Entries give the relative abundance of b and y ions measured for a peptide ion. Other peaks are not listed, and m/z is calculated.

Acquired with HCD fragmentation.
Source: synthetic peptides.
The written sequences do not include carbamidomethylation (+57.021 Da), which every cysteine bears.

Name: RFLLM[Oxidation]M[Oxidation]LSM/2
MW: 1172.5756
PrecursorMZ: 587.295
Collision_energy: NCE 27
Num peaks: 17
150.058 37 y1
237.090 79 y2
304.177 5 b2
339.194 51 b5++
350.174 5 y3
412.712 100 b6++
417.261 19 b3
469.254 12 b7++
497.210 6 y4
512.770 82 b8++
530.345 37 b4
644.245 7 y5
677.380 55 b5
757.329 3 y6
824.416 80 b6
937.500 85 b7
1024.532 37 b8

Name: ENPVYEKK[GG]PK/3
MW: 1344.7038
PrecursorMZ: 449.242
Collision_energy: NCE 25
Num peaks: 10
244.093 4 b2
244.166 5 y2
372.224 2 y5++
453.756 23 y6++
486.303 3 y3
503.290 9 y7++
551.816 100 y8++
608.838 4 y9++
743.441 2 y5
906.504 6 y6

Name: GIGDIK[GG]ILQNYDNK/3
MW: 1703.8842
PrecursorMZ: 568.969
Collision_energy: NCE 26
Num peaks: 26
147.113 3 y1
171.113 21 b2
228.134 4 b3
261.156 12 y2
327.148 1 y5++
343.161 5 b4
376.183 6 y3
391.177 3 y6++
406.237 2 b7++
447.719 4 y7++
456.245 4 b5
462.779 1 b8++
504.261 2 y8++
539.246 9 y4
625.330 23 y9++
653.289 28 y5
681.872 18 y10++
698.383 8 b6
739.386 8 y11++
767.897 100 y12++
781.348 29 y6
811.467 17 b7
894.432 28 y7
924.551 4 b8
1007.516 17 y8
1249.654 2 y9

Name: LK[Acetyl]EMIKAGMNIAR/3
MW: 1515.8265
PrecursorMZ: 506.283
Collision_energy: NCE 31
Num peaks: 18
175.119 20 y1
284.197 38 b2
359.240 11 y3
413.239 18 b3
430.742 44 y8++
473.283 11 y4
487.284 20 y9++
544.280 20 b4
552.804 23 y10++
604.324 6 y5
617.326 82 y11++
657.364 6 b5
661.345 64 y6
702.379 97 y12++
732.382 100 y7
860.477 54 y8
973.561 13 y9
1104.602 4 y10

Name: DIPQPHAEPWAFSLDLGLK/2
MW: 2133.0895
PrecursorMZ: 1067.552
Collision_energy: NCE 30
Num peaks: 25
147.113 5 y1
229.118 3 b2
260.197 4 y2
317.218 12 y3
326.171 3 b3
430.302 18 y4
545.329 5 y5
688.341 4 b6
738.849 6 b13++
745.445 5 y7
759.378 6 b7
840.941 100 y15++
888.421 13 b8
892.514 6 y8
953.497 97 y17++
963.551 4 y9
1010.039 19 y18++
1242.590 3 b11
1246.683 42 y11
1375.726 14 y12
1446.763 14 y13
1476.691 4 b13
1583.822 5 y14
1680.874 18 y15
1704.802 3 b15